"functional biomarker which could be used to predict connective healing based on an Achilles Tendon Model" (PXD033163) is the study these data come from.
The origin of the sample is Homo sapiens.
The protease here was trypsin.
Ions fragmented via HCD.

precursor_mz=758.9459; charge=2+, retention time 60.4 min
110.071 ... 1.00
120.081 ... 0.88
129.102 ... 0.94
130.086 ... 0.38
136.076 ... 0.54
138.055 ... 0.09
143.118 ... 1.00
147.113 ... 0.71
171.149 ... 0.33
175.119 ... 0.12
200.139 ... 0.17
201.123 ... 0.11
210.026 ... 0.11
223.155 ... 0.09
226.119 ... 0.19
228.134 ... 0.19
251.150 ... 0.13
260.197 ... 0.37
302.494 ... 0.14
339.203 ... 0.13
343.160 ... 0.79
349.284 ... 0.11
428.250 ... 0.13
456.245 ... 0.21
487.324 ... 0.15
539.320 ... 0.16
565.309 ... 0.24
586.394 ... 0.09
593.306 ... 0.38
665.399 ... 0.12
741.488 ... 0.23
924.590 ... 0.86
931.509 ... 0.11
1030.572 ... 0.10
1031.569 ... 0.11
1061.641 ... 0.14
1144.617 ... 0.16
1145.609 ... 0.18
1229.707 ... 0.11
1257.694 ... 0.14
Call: (+57.02)-IGDLHPQIVNLLK (prob. 70%)
Annotation:
110.07: imm. H
129.10: y1-H2O
130.09: y1-NH3
143.12: a1
147.11: y1
200.14: a2
223.16: int. LH-CO
226.12: int. PQ
228.13: b2
251.15: int. LH
260.20: y2
339.20: int. PQI
343.16: b3
428.25: a4
456.25: b4
487.32: y4
565.31: a5
586.39: y5
593.31: b5
665.40: int. PQIVNL
924.59: y8
931.51: b8
1030.57: b9
1031.57: b9 13C
1061.64: y9
1144.62: b10
1229.71: a11
1257.69: b11